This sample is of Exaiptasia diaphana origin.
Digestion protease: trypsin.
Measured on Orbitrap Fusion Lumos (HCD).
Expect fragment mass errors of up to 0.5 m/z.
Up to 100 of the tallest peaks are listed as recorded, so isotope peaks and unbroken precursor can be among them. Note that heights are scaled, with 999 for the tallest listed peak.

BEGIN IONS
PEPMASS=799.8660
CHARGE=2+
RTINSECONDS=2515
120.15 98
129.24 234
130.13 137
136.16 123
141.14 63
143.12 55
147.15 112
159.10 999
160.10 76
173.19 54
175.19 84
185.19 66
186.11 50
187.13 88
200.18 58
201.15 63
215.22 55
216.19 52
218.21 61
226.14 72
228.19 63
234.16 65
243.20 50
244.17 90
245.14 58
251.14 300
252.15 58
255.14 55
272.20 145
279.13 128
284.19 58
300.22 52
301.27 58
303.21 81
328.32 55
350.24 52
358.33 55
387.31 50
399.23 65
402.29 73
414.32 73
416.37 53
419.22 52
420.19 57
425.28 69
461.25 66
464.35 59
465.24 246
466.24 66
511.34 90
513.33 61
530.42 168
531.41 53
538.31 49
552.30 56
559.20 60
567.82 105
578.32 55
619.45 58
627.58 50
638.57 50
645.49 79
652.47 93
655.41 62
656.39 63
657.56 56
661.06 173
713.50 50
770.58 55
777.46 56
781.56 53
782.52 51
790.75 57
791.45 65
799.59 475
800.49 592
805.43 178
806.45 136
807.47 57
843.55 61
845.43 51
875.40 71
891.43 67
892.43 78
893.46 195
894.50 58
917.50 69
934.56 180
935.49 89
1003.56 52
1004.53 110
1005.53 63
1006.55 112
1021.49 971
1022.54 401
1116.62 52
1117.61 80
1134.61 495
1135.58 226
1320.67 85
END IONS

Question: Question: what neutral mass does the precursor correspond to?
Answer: 1597.717 Da, where the mass equals 2 times (m/z − 1.00728).

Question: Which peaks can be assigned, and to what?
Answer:
129.24	y(1)-H2O
136.16	Y immonium
147.15	y(1)
159.10	W immonium
251.14	a(2)
279.13	b(2)
303.21	y(2)
416.37	y(3)
465.24	b(3)
466.24	b(3) M+1
511.34	y(8)++
513.33	y(4)-NH3
530.42	y(4)
531.41	y(4) M+1
567.82	y(9)++
578.32	b(4)
645.49	y(5)
661.06	y(10)++
805.43	y(6)
917.50	y(7)-NH3
934.56	y(7)
935.49	y(7) M+1
1003.56	y(8)-H2O
1004.53	y(8)-NH3
1005.53	y(8)-NH3 M+1
1021.49	y(8)
1022.54	y(8) M+1
1116.62	y(9)-H2O
1117.61	y(9)-NH3
1134.61	y(9)
1135.58	y(9) M+1
1320.67	y(10)

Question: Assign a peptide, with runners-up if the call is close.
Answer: DYWLSEC[Carbamidomethyl]DNLRK [firm]